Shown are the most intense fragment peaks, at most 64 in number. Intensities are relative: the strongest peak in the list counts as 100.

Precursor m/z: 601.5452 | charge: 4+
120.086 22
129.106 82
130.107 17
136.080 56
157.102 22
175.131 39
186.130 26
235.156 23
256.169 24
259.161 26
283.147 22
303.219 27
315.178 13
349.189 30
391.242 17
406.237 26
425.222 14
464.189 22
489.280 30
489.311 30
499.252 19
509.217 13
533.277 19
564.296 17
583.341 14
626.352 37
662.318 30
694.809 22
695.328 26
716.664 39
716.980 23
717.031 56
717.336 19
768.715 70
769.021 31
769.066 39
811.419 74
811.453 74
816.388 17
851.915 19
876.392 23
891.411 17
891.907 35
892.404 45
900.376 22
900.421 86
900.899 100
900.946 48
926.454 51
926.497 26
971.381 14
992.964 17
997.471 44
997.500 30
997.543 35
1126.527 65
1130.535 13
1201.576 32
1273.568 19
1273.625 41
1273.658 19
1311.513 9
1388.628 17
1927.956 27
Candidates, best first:
- VGVYGKPANEDFEADNAHWKR (confidence 99%)
Mods: none
Calculated monoisotopic mass: 2402.1404 Da
Precursor mass error: +4.7 ppm
Bond coverage: 18 of 20
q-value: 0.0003
Observed mass: 2402.152 Da
Fragment ions: 900.421 [y15(2+)], 129.106 [a2], 811.419 [y6], 768.715 [y20(3+)], 1126.527 [y9], 926.454 [y7], 892.404 [y15-NH3(2+)+i], 1273.625 [y10], 716.664 [y18(3+)], 626.352 [y4], 891.907 [y15-NH3(2+)], 349.189 [y5(2+)], 489.280 [y3], 662.318 [y17(3+)], 997.500 [y8], 303.219 [y2], 1927.956 [y16], 695.328 [b13-NH3(2+)], 256.169 [b3], 157.102 [b2], 694.809 [y11(2+)], 499.252 [y8(2+)], 851.915 [y14(2+)], 816.388 [y13(2+)], 130.107 [a2+i], 891.411 [y15-H2O(2+)], 992.964 [y17(2+)], 1388.628 [y11], 425.222 [y10(3+)], 315.178 [int. WK], 1130.535 [b11]

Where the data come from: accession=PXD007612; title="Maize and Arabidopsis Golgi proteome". Organisms in this study: Arabidopsis thaliana and Zea mays. Digestion: trypsin. The spectra were recorded on TripleTOF 5600.